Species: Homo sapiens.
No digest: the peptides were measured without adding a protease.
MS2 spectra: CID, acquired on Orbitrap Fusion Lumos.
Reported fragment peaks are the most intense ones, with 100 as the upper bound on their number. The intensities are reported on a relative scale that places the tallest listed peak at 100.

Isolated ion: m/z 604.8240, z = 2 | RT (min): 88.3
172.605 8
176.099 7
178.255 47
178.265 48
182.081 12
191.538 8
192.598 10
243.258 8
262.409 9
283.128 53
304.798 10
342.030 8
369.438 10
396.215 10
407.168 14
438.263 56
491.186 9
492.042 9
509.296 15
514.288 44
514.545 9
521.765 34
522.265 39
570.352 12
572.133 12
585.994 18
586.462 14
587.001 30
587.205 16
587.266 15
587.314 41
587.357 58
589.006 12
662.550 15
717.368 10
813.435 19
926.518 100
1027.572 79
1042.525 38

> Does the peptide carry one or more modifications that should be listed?
None to report.

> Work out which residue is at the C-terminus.
That is tyrosine (Y).

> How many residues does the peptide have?
Residues: 11.

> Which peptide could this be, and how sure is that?
SPDVTSILLTY [almost certain]

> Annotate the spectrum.
926.518: b(9); 1027.572: b(10); 283.128: y(2); 813.435: b(8); 509.296: y(4); 587.266: b(6); 182.081: y(1); 396.215: y(3)